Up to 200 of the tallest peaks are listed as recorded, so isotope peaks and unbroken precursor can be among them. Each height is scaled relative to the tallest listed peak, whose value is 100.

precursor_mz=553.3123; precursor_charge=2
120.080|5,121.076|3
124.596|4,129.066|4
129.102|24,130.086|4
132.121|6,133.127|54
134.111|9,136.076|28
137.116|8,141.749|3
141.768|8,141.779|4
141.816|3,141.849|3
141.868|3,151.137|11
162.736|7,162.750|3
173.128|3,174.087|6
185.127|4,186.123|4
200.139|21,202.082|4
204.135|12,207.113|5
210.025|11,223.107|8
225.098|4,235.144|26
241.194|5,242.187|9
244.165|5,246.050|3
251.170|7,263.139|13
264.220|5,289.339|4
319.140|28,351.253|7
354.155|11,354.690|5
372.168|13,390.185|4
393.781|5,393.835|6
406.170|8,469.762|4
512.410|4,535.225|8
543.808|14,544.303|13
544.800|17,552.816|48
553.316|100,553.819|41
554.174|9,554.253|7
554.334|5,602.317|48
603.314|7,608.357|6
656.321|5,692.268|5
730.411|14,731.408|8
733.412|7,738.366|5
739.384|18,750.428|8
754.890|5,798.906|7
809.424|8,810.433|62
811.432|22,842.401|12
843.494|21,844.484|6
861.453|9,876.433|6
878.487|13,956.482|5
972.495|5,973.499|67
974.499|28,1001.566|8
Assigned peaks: 133.13 y(1)-H2O, 134.11 y(1)-NH3, 136.08 imm(Y), 151.14 y(1), 264.22 y(2), 351.25 y(3), 544.30 parent-H2O^2, 544.80 parent-NH3^2, 608.36 y(5), 739.38 y(6), 810.43 y(7), 811.43 y(7)+i, 842.40 b(7), 956.48 y(8)-NH3, 973.50 y(8), 974.50 y(8)+i
Sequence: K(+4)YAMEQSIK(+4), 99%
Matched intensity: 32%; Bond coverage: 7 of 8; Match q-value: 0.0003; Protein match: Poly(U)-binding-splicing factor PUF60 (PUF60, Q9UHX1); Protein positions: 72-80; Organism: Homo sapiens; Stretches of unproven order: E5-Q6

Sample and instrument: The sample comes from Homo sapiens. Digestion protease: trypsin. Acquisition details: instrument Orbitrap Fusion, fragmentation HCD.